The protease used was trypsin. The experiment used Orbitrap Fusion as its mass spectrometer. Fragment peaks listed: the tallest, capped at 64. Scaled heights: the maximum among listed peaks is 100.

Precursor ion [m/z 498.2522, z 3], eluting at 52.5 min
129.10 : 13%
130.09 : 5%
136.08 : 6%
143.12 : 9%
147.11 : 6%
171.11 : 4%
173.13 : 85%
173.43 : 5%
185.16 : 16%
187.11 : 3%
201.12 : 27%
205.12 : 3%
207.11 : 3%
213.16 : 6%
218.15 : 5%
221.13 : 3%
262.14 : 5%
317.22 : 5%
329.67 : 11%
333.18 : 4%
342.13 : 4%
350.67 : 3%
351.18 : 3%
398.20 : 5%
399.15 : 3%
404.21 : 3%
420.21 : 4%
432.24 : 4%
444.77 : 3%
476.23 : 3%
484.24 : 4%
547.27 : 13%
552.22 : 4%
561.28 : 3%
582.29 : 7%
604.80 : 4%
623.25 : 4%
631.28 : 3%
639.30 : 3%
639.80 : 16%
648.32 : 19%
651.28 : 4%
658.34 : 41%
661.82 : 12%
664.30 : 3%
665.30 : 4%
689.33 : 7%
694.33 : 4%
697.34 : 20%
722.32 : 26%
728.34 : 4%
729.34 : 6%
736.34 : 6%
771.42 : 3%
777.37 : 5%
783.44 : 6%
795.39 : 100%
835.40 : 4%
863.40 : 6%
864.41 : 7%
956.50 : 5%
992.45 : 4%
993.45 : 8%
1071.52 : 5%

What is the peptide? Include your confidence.
- VAGGHDGGALPEDGIK	0.99

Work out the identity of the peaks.
m/z 147.11: y_1
m/z 317.22: y_3
m/z 432.24: y_4
m/z 561.28: y_5
m/z 658.34: y_6
m/z 329.67: y_6++
m/z 771.42: y_7
m/z 956.50: y_10
m/z 1071.52: y_11
m/z 604.80: y_12++
m/z 661.82: y_14++
m/z 697.34: y_15++
m/z 171.11: b_2
m/z 651.28: b_8
m/z 722.32: b_9
m/z 835.40: b_10
m/z 129.10: y_1-H2O
m/z 130.09: y_1-NH3
m/z 404.21: b_5-H2O
m/z 143.12: a_2
m/z 694.33: a_9
m/z 342.13: int PED
m/z 399.15: int PEDG

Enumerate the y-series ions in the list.
y1, y3, y4, y5, y6, y7, y10, y11, y12, y14 and y15.

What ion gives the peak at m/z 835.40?
That peak, m/z 835.40, is b_10: the first 10 residues (VAGGHDGGAL), charge 1+.

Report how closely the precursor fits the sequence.
theoretical_mz=498.2512; error=+2.0 ppm.

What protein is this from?
Phenylalanine--tRNA ligase beta subunit (pheT, A0ABV1DFG8, Enterocloster hominis), residues 103 to 118.